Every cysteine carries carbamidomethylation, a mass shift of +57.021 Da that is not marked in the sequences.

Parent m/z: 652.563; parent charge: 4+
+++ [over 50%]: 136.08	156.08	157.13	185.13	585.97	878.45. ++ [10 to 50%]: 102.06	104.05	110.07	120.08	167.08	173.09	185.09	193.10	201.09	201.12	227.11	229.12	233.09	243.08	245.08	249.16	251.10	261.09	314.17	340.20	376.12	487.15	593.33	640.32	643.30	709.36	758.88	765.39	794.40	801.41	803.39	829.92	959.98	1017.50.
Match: LAEMEDYPAALQHQHQYLELAH
P(correct): 99%
PTMs: none; Intensity explained: 81%; Bonds covered: 11 of 21; Residues the ladder does not order: L1-A2, M4-E5, L11-E19
Assignments: 156.08 y1, 227.11 y2, 340.20 y3, 758.88 y12^2, 794.40 y13^2, 829.92 y14^2, 878.45 y15^2, 585.97 y15^3, 959.98 y16^2, 640.32 y16^3, 1017.50 y17^2, 185.13 b2, 314.17 b3, 157.13 a2, 173.09 int. AE-CO, 201.09 int. AE, 233.09 int. EM-CO, 243.08 int. EM-H2O, 245.08 int. ED, 261.09 int. EM, 376.12 int. MED, 102.06 Imm-E, 104.05 Imm-M, 110.07 Imm-H, 136.08 Imm-Y

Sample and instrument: The biological source of the sample is Homo sapiens. Sample conditions: material: breast tumour tissue (FFPE) spiked with super-SILAC mix. The method of fragmentation was HCD.